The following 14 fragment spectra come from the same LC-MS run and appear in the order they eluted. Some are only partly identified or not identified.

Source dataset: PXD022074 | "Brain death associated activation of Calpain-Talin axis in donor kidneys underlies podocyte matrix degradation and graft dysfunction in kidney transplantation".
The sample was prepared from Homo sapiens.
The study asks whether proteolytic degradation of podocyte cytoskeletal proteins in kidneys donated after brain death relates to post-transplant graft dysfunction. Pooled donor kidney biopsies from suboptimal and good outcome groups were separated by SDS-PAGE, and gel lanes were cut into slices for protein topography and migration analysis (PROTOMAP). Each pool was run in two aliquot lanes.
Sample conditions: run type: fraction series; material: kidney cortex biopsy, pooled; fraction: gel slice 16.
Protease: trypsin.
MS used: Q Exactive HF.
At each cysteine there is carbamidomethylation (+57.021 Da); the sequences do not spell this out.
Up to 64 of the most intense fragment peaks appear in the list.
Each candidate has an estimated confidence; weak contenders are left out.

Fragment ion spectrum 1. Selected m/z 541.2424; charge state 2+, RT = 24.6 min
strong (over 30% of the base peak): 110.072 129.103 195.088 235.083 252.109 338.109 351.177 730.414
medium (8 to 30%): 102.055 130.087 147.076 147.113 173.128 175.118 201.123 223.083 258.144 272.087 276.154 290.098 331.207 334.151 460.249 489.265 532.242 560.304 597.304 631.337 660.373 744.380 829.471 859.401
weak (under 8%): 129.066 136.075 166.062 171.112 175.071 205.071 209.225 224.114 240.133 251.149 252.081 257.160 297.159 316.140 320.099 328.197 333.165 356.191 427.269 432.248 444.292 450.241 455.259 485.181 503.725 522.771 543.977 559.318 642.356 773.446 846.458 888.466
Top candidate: [Formyl]-GHDFHEGVR
Conf.: strong, 85%
Modifications: formylation on the N-terminus
Elemental formula: C46H64N16O15
Calculated mass: 1080.4737 Da
Precursor mass error: -3.2 ppm
Explained intensity: 32%
Neutral mass: 1080.470 Da
Peak annotations: H immonium (110.072), b3+ (338.109), a2+ (195.088), y6+ (744.380), b2+ (223.083), y7+ (859.401), y1+ (175.118), y5+ (597.304), y3+ (331.207), precursor-H2O++ (532.242), y4+ (460.249), E immonium (102.055), b3-H2O+ (320.099), b4+ (485.181), y2-NH3+ (257.160), b2-H2O+ (205.071)

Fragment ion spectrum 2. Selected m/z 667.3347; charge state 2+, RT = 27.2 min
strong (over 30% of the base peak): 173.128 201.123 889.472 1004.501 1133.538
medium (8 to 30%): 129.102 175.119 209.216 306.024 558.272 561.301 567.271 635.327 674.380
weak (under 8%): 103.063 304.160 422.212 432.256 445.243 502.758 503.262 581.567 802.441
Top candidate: SLEDSQIEKER
Conf.: very strong, 99%
Modifications: none
Elemental formula: C54H92N16O23
Calculated mass: 1332.6521 Da
Precursor mass error: +2.0 ppm
Explained intensity: 84%
Neutral mass: 1332.655 Da
Peak annotations: a2+ (173.128), b2+ (201.123), y8+ (1004.501), y7+ (889.472), y9+ (1133.538), y9++ (567.271), y5+ (674.380), y1+ (175.119), y9-H2O++ (558.272), y4+ (561.301), y3+ (432.256), y6+ (802.441), y7++ (445.243), y8++ isotope (503.262), y8++ (502.758), y2+ (304.160)

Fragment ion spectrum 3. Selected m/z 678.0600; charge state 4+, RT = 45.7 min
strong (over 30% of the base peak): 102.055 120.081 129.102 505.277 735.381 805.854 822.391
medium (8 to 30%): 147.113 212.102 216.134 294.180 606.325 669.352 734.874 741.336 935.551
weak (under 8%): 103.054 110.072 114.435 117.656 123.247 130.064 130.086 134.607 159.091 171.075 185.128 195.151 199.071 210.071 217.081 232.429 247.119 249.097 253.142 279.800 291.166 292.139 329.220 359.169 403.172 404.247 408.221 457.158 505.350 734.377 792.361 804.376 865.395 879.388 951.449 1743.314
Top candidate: SKLGSWAETGHPDDEFESETPNFK picked at isotope +1
Conf.: very strong, 99%
Modifications: none
Elemental formula: C119H170N30O43
Calculated mass: 2707.2038 Da
Explained intensity: 79%
Neutral mass: 2708.211 Da (M+1 peak)
Peak annotations: F immonium (120.081), y1-H2O+ (129.102), y4+ (505.277), b15++ (805.854), y6+ (735.381), y7+ (822.391), E immonium (102.055), y5+ (606.325), b14++ (741.336), b2+ (216.134), y2+ (294.180), y1+ (147.113), int PN (212.102), int GHP (292.139), y4++ (253.142), H immonium (110.072), int ES (217.081), y1-NH3+ (130.086), b16++ (879.388), b3+ (329.220), int PDDE (457.158), y8+ (951.449), W immonium (159.091), y3+ (408.221), y7-H2O+ (804.376), int PNF (359.169), int ES-H2O (199.071)

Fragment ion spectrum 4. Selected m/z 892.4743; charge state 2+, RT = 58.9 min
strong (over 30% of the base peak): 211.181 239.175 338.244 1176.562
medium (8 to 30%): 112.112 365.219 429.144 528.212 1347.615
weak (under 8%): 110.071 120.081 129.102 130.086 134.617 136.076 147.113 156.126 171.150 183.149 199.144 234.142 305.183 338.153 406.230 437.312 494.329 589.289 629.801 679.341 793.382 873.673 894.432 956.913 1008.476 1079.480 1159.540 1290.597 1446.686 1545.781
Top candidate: [Delta:H(2)C(2)]-VIVVGNPANTNCLTASK
Conf.: strong, 85%
Modifications: an acetaldehyde adduct on the N-terminus
Calculated mass: 1782.9298 Da
Precursor mass error: +2.4 ppm
Explained intensity: 78%
Neutral mass: 1782.934 Da
Peak annotations: b2+ (239.175), a2+ (211.181), b3+ (338.244), y11+ (1176.562), y13+ (1347.615), y1-H2O+ (129.102), y4+ (406.230), b4+ (437.312), y14+ (1446.686), y8+ (894.432), y7+ (793.382), y15+ (1545.781), y1+ (147.113), y6+ (679.341), b5+ (494.329), y9+ (1008.476), y12+ (1290.597), y2+ (234.142), int VV (199.144), int VV-CO (171.150), y11-NH3+ (1159.540), y3+ (305.183), y1-NH3+ (130.086)

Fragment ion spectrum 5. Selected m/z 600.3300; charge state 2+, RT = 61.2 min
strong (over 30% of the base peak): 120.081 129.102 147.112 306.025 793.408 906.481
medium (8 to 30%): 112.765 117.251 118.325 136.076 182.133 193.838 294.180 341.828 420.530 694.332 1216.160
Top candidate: [Acetyl]-SRGFGFVLFK
Conf.: very weak, 30%
Neutral mass: 1198.645 Da
Peak annotations: y1-H2O+ (129.102), F immonium (120.081), b7+ (793.408), b8+ (906.481), y1+ (147.112), y2+ (294.180), b6+ (694.332)

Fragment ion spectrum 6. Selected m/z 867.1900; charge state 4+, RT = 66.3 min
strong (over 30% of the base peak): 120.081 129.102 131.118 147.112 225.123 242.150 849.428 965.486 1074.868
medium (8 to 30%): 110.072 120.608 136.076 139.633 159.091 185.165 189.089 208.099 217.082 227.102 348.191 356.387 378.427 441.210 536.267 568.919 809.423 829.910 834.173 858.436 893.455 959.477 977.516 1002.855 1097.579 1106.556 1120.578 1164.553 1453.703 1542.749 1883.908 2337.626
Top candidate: LQTDISELEN[Deamidated]RELLEQVAEFEKAEITSSNK picked at isotope +1
Conf.: weak, 60%
Lower-ranked matches: LQTDISELENRELLEQVAEFEKAEITSSNK picked at isotope +2, very weak, 25%
A deamidated peptide is hard to tell from a heavier isotope of the unmodified one.
Neutral mass: 3464.731 Da (M+1 peak)
Peak annotations under the best match: b2+ (242.150), y1-H2O+ (129.102), y1+ (147.112), F immonium (120.081), y25+++ (965.486), y8+ (849.428), b2-NH3+ (225.123), y5+ (536.267), y13+ (1453.703), y10+ (1106.556), int TD (217.082), y23+++ (893.455), y9+ (977.516), b13+ (1542.749), y3+ (348.191)

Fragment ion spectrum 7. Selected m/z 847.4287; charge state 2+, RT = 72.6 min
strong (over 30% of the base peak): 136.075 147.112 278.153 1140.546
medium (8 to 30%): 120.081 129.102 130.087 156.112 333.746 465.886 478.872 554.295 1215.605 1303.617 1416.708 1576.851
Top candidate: [Acetyl]-CFVSYVRSVYLMK
Conf.: very weak, 25%
Neutral mass: 1692.843 Da
Peak annotations: b9+ (1140.546), Y immonium (136.075), y1+ (147.112), y2+ (278.153), y1-H2O+ (129.102), y1-NH3+ (130.087), b10+ (1303.617), F immonium (120.081), b11+ (1416.708), y4+ (554.295)

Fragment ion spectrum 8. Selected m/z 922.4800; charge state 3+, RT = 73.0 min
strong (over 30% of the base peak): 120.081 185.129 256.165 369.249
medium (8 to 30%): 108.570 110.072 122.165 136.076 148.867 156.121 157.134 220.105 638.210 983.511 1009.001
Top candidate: AIALIAEMIHTASLVHDDVIDDASSR picked at isotope +2
Conf.: weak, 60%
Neutral mass: 2764.418 Da (M+2 peak)
Peak annotations: b3+ (256.165), b2+ (185.129), b4+ (369.249), a2+ (157.134), H immonium (110.072)

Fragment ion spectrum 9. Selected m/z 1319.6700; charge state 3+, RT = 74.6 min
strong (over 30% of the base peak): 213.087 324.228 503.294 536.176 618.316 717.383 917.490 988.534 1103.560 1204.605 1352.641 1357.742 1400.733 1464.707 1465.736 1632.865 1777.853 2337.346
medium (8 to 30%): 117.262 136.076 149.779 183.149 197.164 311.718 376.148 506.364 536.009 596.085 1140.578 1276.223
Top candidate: KLLPTLDQN[Deamidated]FQVAYPDYCPLLIM[Oxidation]TDASLVDLNTR picked at isotope +2
Conf.: very weak, 35%
Lower-ranked matches: KLLPTLDQNFQ[Deamidated]VAYPDYCPLLIM[Oxidation]TDASLVDLNTR picked at isotope +2, very weak, 10%; KLLPTLDQ[Deamidated]NFQVAYPDYCPLLIM[Oxidation]TDASLVDLNTR picked at isotope +2, very weak, 10%
Neutral mass: 3955.988 Da (M+2 peak)
Peak annotations under the best match: y4+ (503.294), b14+ (1632.865), y5+ (618.316), int PD (213.087), y11+ (1204.605), y9+ (988.534), y13-CH4SO+ (1400.733), int PDYC (536.176), int LLP (324.228), y6+ (717.383), y8+ (917.490), y10+ (1103.560), int YPD (376.148), Y immonium (136.076)

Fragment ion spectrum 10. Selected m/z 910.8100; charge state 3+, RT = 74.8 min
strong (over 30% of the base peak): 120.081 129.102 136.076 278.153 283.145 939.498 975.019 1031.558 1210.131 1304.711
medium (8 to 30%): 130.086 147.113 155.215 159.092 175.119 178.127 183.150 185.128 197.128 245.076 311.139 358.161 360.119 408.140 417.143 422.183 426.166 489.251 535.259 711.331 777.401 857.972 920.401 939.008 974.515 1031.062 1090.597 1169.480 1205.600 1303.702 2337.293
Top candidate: FYDELLAYGVLRPLSSPIEGMVMK picked at isotope +2
Conf.: strong, 90%
Modifications: none
Elemental formula: C126H198N28O35S2
Calculated mass: 2727.4016 Da
Explained intensity: 61%
Neutral mass: 2729.408 Da (M+2 peak)
Peak annotations: Y immonium (136.076), F immonium (120.081), y5++ (283.145), y19++ isotope (1031.558), y2+ (278.153), y18++ isotope (975.019), y1-H2O+ (129.102), int DE (245.076), int LA (185.128), int DEL (358.161), b3+ (426.166), y1-NH3+ (130.086), y1+ (147.113), y18++ (974.515), b2+ (311.139), y19++ (1031.062), y17++ (939.008), int YDE (408.140)

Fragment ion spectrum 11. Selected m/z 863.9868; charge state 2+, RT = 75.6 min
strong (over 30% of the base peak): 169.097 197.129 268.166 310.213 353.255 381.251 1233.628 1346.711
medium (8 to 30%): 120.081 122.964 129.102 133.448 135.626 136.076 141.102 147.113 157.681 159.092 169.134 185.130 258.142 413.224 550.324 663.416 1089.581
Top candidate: APVILGSPDDVLE[Methyl]FLK
Conf.: strong, 85%
Modifications: methylation on E13
Elemental formula: C81H131N17O24
Calculated mass: 1725.9553 Da
Precursor mass error: +2.2 ppm
Explained intensity: 84%
Neutral mass: 1725.959 Da
Peak annotations: b3+ (268.166), y11+ (1233.628), b2+ (169.097), a4+ (353.255), int PVI (310.213), int PV (197.129), b4+ (381.251), y12+ (1346.711), F immonium (120.081), y9+ (1089.581), a2+ (141.102), int PV-CO (169.134), y1-H2O+ (129.102), y1+ (147.113), y4+ (550.324)

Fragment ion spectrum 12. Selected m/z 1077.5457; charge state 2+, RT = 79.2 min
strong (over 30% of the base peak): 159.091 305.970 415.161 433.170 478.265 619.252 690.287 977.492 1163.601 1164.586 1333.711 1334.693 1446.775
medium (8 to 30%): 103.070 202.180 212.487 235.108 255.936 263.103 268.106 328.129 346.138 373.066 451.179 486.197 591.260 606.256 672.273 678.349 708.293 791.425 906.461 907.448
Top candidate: [Acetyl]-GYTSWAIGLSVADLAESIMK
Conf.: moderate, 75%
Neutral mass: 2153.077 Da
Peak annotations: y13+ (1333.711), b4-H2O+ (433.170), b5-H2O+ (619.252), y11+ (1163.601), b6-H2O+ (690.287), y14+ (1446.775), y4+ (478.265), y9+ (977.492), W immonium (159.091), y7+ (791.425), b2+ (263.103), y6+ (678.349), a2+ (235.108), b6+ (708.293), b3-H2O+ (346.138), y8+ (906.461), b4+ (451.179)

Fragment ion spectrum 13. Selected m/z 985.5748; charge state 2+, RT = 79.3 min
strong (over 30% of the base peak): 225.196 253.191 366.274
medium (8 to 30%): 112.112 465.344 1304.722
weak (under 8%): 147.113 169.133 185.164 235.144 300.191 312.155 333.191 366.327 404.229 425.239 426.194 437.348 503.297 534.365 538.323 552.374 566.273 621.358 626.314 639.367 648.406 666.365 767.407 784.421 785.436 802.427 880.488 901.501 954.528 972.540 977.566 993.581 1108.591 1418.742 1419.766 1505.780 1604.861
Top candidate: [Delta:H(2)C(2)]-LLIVSNPVDILTYVAWK
Conf.: strong, 90%
Modifications: an acetaldehyde adduct on the N-terminus
Calculated mass: 1969.1288 Da
Precursor mass error: +3.2 ppm
Explained intensity: 90%
Neutral mass: 1969.135 Da
Peak annotations: b2+ (253.191), a2+ (225.196), b3+ (366.274), a1+ (112.112), y11+ (1304.722), b4+ (465.344), y3+ (404.229), int PVD (312.155), y6+ (767.407), b5-H2O+ (534.365), y2+ (333.191), y4+ (503.297), int PVDI (425.239), y7+ (880.488), a4+ (437.348), int PVDIL (538.323), y5+ (666.365), y14+ (1604.861), y8+ (993.581), b5+ (552.374), int IVS (300.191), y1+ (147.113), b6-H2O+ (648.406), int PVDILT (639.367), b9+ (977.566), int NPVD (426.194)

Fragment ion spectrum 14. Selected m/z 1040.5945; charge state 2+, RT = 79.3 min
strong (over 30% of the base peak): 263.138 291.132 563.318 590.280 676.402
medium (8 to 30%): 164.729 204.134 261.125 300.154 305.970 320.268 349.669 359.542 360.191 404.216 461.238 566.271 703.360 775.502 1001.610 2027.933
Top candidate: [Delta:H(2)C(2)]-TYIGEIFTQILVLPYVGK
Conf.: weak, 40%
Neutral mass: 2079.174 Da
Peak annotations: b2+ (291.132), y5+ (563.318), a2+ (263.138), b5+ (590.280), y6+ (676.402), int PYV (360.191), int PY (261.125), int IGE (300.154), y2+ (204.134), b6+ (703.360), b4+ (461.238), b3+ (404.216)